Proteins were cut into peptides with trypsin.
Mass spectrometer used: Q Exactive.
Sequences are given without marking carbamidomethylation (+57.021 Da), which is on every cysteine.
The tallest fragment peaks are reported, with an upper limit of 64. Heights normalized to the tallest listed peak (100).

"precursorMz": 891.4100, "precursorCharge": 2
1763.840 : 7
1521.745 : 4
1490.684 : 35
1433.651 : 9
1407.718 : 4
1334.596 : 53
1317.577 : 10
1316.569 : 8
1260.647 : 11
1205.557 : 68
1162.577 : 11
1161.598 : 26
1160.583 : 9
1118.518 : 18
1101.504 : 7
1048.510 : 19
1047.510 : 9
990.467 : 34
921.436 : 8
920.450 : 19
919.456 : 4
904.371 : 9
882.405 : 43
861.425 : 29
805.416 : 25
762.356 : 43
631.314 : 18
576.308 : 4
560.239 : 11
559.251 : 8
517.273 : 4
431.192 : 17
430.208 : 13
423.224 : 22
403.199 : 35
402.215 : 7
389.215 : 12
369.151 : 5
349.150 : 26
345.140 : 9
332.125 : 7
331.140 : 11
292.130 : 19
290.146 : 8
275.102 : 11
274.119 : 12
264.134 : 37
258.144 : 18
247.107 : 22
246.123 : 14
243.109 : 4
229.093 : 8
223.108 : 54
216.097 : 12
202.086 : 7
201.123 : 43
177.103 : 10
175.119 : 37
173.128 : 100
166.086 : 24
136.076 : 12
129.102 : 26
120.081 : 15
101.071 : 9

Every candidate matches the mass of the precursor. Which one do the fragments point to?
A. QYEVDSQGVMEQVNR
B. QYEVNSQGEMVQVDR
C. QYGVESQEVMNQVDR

QYGVESQEVMNQVDR, listed as C.

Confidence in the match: 99%
Fragment ions: 101.07 a1, 136.08 imm. Y, 175.12 y1, 216.10 SQ internal, 243.11 NQ internal, 264.13 a2, 274.12 b2-H2O, 275.10 b2-NH3, 290.15 y2, 292.13 b2, 331.14 b3-H2O, 332.13 b3-NH3, 345.14 ESQ internal, 349.15 b3, 389.22 y3, 430.21 b4-H2O, 431.19 b4-NH3, 517.27 y4, 559.25 b5-H2O, 560.24 b5-NH3, 631.31 y5, 762.36 y6, 861.43 y7, 882.41 parent-H2O 2+, 904.37 b8-NH3, 990.47 y8, 1101.50 y9-NH3, 1118.52 y9, 1205.56 y10, 1317.58 y11-NH3, 1334.60 y11, 1433.65 y12, 1490.68 y13